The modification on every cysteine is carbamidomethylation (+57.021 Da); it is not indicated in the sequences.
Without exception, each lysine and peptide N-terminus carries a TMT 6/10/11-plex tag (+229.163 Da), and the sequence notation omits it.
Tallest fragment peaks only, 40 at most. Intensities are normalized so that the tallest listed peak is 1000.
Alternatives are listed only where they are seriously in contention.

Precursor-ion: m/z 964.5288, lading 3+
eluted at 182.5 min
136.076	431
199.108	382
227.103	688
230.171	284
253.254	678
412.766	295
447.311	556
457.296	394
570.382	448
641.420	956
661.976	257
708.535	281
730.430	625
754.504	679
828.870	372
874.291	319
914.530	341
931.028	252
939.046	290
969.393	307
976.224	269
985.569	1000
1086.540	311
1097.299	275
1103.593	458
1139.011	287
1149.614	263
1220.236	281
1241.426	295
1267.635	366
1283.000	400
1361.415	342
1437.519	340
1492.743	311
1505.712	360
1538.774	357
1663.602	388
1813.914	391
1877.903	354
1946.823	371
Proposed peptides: {"QVIALCAYPELLTSPEFPADAK": 0.90}
Modifications: only the fixed ones
Theoretical neutral mass: 2890.5556 Da
Precursor mass error: +3.1 ppm
Matched intensity: 38%
Species: Mytilus galloprovincialis
Order not fixed by the main ion series: Q1-V2, Y8-S14, P15-F17, P18-D20, A21-K22
Fragment annotation:
  136.076 imm. Y
  230.171 cleaved tag
  447.311 y2
  457.296 b2
  570.382 b3
  641.420 b4
  730.430 y5
  754.504 b5
  914.530 b6
  985.569 b7
  1103.593 y8

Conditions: The specimen is from Mytilus galloprovincialis. Sample details: run type: fraction series; material: hemocytes; tmt mix: 5 control and 5 Vibrio splendidus infected pools; fraction: high pH fraction 6. The sample was digested using trypsin. Spectra from LTQ Orbitrap Elite.